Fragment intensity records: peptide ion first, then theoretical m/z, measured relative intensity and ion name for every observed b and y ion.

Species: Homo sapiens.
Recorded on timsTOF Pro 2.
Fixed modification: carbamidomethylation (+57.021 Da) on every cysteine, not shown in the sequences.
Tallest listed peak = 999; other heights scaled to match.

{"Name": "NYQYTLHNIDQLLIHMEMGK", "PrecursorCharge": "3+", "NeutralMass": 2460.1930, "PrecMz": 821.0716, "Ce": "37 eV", "mz_values": [278.114, 335.175, 406.172, 423.204, 464.217, 479.746, 536.288, 569.235, 595.258, 631.794, 670.283, 695.823, 732.317, 752.365, 771.394, 839.924, 845.401, 896.466, 933.979, 946.990, 958.485, 1028.521, 1064.020, 1092.551, 1503.723], "intensity_values": [692, 999, 833, 500, 282, 666, 128, 474, 128, 333, 474, 679, 346, 397, 423, 730, 346, 154, 768, 589, 295, 448, 435, 525, 295], "annotation": ["b2", "y3", "b3", "y7++", "y4", "y8++", "y9++", "b4", "y5", "b10++", "b5", "b11++", "y6", "b12++", "y13++", "y14++", "y7", "y15++", "b15++", "y16++", "y8", "y17++", "b17++", "y18++", "b12"]}

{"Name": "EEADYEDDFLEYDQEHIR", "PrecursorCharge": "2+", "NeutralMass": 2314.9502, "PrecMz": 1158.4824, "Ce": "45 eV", "mz_values": [288.203, 608.220, 682.363, 797.390, 960.453, 967.316, 1089.496, 1349.648], "intensity_values": [999, 559, 200, 779, 200, 440, 460, 599], "annotation": ["y2", "b5", "y5", "y6", "y7", "b8", "y8", "y10"]}

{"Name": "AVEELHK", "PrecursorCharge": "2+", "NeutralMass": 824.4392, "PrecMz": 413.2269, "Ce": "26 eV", "mz_values": [284.172, 300.155, 397.256, 429.198, 526.298, 655.341, 754.409], "intensity_values": [269, 204, 269, 226, 230, 999, 282], "annotation": ["y2", "b3", "y3", "b4", "y4", "y5", "y6"]}

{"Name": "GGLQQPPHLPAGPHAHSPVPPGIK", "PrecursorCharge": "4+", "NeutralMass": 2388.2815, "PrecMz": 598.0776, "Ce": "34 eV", "mz_values": [356.193, 414.271, 484.251, 511.324, 682.875, 731.402, 787.944, 794.477], "intensity_values": [719, 561, 579, 999, 596, 771, 736, 543], "annotation": ["b4", "y4", "b5", "y5", "y14++", "y15++", "y16++", "y8"]}

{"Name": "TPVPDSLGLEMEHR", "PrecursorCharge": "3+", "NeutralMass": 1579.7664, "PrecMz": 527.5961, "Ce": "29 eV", "mz_values": [199.108, 286.634, 298.176, 312.178, 351.155, 395.229, 441.220, 492.750, 510.256, 536.266, 572.261, 593.780, 597.288, 642.306, 691.840, 701.304, 710.372, 740.367, 767.393, 814.388, 871.409, 984.493, 1009.520, 1071.525, 1186.552], "intensity_values": [969, 574, 752, 445, 435, 415, 564, 415, 198, 544, 999, 396, 692, 910, 643, 910, 109, 435, 544, 326, 682, 287, 208, 109, 119], "annotation": ["b2", "y4++", "b3", "y2", "y5++", "b4", "y3", "y8++", "b5", "y9++", "y4", "y10++", "b6", "y11++", "y12++", "y5", "b7", "y13++", "b8", "y6", "y7", "y8", "b10", "y9", "y10"]}

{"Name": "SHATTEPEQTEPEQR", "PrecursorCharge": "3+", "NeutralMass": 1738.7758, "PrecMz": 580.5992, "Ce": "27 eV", "mz_values": [296.135, 303.178, 498.231, 529.273, 541.741, 557.262, 627.273, 658.315, 724.326, 759.363, 887.422, 1211.517], "intensity_values": [871, 685, 642, 999, 571, 357, 671, 728, 599, 828, 300, 342], "annotation": ["b3", "y2", "b5", "y4", "b10++", "y9++", "b6", "y5", "b7", "y6", "y7", "b11"]}

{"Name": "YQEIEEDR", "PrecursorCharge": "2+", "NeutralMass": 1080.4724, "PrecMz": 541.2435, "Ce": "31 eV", "mz_values": [290.146, 292.129, 419.188, 421.172, 534.256, 548.231, 661.315, 790.358, 792.341, 918.416], "intensity_values": [428, 341, 198, 341, 349, 999, 285, 943, 246, 444], "annotation": ["y2", "b2", "y3", "b3", "b4", "y4", "y5", "y6", "b6", "y7"]}

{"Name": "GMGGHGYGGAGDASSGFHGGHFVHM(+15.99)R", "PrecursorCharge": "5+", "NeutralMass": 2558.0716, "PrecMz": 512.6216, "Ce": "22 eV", "mz_values": [423.172, 451.682, 692.820, 736.336, 771.855, 774.299, 829.368, 845.336], "intensity_values": [934, 999, 180, 622, 442, 524, 606, 360], "annotation": ["b10++", "b11++", "y12++", "y13++", "y14++", "b9", "y15++", "b10"]}

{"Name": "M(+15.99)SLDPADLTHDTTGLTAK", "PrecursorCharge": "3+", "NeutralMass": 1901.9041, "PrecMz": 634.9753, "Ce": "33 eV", "mz_values": [218.150, 235.075, 319.198, 348.159, 463.186, 472.246, 489.303, 522.770, 549.250, 560.238, 579.312, 590.351, 631.276, 636.825, 672.344, 691.398, 720.870, 736.322, 746.303, 778.384, 806.425, 834.926, 843.388, 859.387, 878.442, 943.484, 1044.532], "intensity_values": [154, 699, 419, 426, 894, 426, 272, 468, 272, 70, 342, 175, 230, 447, 391, 182, 999, 349, 272, 824, 147, 489, 286, 154, 70, 251, 77], "annotation": ["y2", "b2", "y3", "b3", "b4", "y9++", "y5", "y10++", "b10++", "b5", "y11++", "y6", "b6", "y12++", "y13++", "y7", "y14++", "b14++", "b7", "y15++", "y8", "y16++", "b16++", "b8", "y17++", "y9", "y10"]}

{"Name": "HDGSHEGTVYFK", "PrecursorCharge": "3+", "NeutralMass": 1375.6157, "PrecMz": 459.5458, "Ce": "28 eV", "mz_values": [253.093, 267.606, 294.181, 310.115, 332.128, 360.638, 397.147, 411.162, 457.245, 460.696, 490.745, 534.206, 534.261, 542.228, 556.313, 562.772, 620.286, 657.361, 663.248, 714.382, 720.270, 821.317, 843.425, 920.386, 1083.449], "intensity_values": [108, 160, 119, 243, 262, 635, 364, 999, 497, 579, 121, 268, 124, 94, 121, 182, 292, 110, 177, 237, 61, 113, 102, 152, 116], "annotation": ["b2", "b5++", "y2", "b3", "b6++", "b7++", "b4", "b8++", "y3", "b9++", "y8++", "b5", "y9++", "b10++", "y4", "y10++", "y11++", "y5", "b6", "y6", "b7", "b8", "y7", "b9", "b10"]}

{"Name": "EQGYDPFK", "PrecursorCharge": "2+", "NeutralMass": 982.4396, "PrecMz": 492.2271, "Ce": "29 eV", "mz_values": [258.108, 294.181, 391.234, 478.193, 506.261, 669.324, 726.346, 837.341, 854.404], "intensity_values": [114, 238, 999, 53, 345, 181, 798, 158, 55], "annotation": ["b2", "y2", "y3", "b4", "y4", "y5", "y6", "b7", "y7"]}